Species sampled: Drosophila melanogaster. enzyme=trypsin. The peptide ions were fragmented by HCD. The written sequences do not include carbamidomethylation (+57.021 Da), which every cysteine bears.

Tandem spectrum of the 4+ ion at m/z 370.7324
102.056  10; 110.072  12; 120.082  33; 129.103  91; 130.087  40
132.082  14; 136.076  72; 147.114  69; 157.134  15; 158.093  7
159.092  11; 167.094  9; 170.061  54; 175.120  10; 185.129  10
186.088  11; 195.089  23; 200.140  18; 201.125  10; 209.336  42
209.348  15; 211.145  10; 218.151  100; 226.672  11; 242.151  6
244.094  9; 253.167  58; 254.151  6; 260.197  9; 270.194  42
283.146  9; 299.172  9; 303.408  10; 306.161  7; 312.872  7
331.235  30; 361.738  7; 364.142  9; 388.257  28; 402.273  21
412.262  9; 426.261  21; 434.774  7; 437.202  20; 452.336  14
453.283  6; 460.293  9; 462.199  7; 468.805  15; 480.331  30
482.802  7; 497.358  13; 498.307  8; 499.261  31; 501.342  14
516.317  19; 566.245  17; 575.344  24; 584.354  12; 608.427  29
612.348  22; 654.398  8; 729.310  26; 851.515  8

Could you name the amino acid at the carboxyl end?
The residue is lysine (K).

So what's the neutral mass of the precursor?
Neutral mass: 1478.900 Da; formula: (m/z − 1.00728) × 4.

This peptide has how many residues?
13 residues long.

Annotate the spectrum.
y2 (218.151) | y1-H2O (129.103) | y1 (147.114) | b2-NH3 (253.167) | b2 (270.194) | y1-NH3 (130.087) | b4 (480.331) | y3 (331.235) | b5 (608.427) | b10++ (575.344) | b7++ (426.261) | y4 (402.273) | y5 (516.317) | y2-H2O (200.140) | a4 (452.336) | y2-NH3 (201.125) | Imm-E (102.056) | b3-H2O++ (175.120) | internal INA (299.172) | b7 (851.515) | b8++ (482.802) | b6++ (361.738) | internal PLKN (453.283)

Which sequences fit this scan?
LRPLKNEINAIAK - 99%

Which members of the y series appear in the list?
y1, y2, y3, y4 and y5.

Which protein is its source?
MICOS complex subunit Mic60 (Mitofilin, P91928), residues 570 to 582.

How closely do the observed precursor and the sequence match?
From the calculated m/z, 370.7306, an error of +4.9 ppm follows.

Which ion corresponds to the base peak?
Identity of m/z 218.151: y2 - the last 2 residues (AK), charge 1+.